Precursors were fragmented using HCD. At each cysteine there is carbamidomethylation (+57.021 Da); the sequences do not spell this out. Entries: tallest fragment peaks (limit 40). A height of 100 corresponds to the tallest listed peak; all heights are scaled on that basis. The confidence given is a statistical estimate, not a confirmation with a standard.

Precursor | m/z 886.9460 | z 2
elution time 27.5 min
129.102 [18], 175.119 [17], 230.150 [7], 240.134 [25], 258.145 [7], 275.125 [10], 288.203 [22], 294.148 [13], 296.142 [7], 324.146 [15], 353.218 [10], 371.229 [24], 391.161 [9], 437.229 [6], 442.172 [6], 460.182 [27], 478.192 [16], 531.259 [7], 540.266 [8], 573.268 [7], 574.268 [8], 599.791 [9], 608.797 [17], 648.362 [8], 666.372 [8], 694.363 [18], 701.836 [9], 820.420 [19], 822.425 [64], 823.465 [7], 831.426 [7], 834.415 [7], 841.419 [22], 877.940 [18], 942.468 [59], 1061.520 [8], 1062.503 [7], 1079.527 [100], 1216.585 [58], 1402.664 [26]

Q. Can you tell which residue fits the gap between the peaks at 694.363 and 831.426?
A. The distance between the peaks is 137.063, which fits the residue mass of histidine (H), 137.059.

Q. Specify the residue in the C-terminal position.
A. Arginine, written R.

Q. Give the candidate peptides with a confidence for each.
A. EKIWHHTFYNELR
Posterior probability: 99%
Close rivals: none in contention

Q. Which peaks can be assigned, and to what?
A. y1 at 175.12, a2 at 230.15, b2-H2O at 240.13, b2 at 258.15, internal-HH at 275.13, y2 at 288.20, internal-WH at 324.15, b3-H2O at 353.22, b3 at 371.23, internal-IWH at 437.23, y8-H2O^2+ at 531.26, y9-H2O^2+ at 599.79, y9^2+ at 608.80, a5 at 666.37, b5 at 694.36, y10^2+ at 701.84, y12^2+ at 822.43, b6 at 831.43, y6 at 841.42, prec-H2O^2+ at 877.94, y7 at 942.47, y9 at 1216.59, y10 at 1402.66

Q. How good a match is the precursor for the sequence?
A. Using the theoretical m/z of 886.9470, one obtains an error of -1.1 ppm.